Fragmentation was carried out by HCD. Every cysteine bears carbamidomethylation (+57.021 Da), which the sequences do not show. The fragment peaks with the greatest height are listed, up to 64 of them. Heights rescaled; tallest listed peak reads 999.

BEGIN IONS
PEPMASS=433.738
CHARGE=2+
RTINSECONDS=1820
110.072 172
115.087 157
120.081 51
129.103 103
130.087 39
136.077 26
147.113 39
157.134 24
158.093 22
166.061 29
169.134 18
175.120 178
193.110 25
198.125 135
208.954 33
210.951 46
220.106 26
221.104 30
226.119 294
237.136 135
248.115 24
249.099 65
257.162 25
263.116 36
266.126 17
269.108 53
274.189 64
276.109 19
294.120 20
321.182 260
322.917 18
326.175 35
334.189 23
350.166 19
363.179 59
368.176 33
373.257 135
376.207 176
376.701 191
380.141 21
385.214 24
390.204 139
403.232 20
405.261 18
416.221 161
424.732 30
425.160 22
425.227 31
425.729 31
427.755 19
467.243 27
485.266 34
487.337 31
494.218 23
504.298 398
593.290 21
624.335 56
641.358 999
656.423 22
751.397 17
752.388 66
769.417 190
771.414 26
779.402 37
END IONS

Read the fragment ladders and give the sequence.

Precursor: m/z 433.738; charge: 2+; neutral mass: 865.461 Da.

The y ions, taken from the C-terminus, build up from water plus a proton (19.018):
y1 175.120: +156.102 = R
y2 274.189: +99.069 = V
y3 373.257: +99.068 = V
y4 504.298: +131.041 = M
y5 641.358: +137.060 = H
y6 769.417: +128.059 = Q
From the last y ion to the intact peptide (MH+): 97.05 = P

b series, read from the N-terminus, starting from a proton (1.007):
b2 226.119: +225.112 = maybe P + Q; order not shown
b3 363.179: +137.060 = H
b4 494.218: +131.039 = M
b5 593.290: +99.072 = V
The whole peptide (MH+ - H2O) lies 255.17 above the last b ion, matching maybe R + V; order not shown

For the matched peptide, PQHMVVR, the calculated mass is 865.459 Da.

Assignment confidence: 99%
Fragment assignments:
175.12,y1 +R
274.19,y2 +V
373.26,y3 +V
504.30,y4 +M
641.36,y5 +H
321.18,y5++
769.42,y6 +Q
385.21,y6++
226.12,b2 +PQ
363.18,b3 +H
494.22,b4 +M
593.29,b5 +V
158.09,y1-NH3
257.16,y2-NH3
624.34,y5-NH3
752.39,y6-NH3
376.70,y6-NH3++
198.13,a2
424.73,parent-H2O++
425.23,parent-NH3++
266.13,int QH
269.11,int HM
368.18,int HMV
467.24,int HMVV
110.07,Imm-H
425.73,parent-NH3++ isotope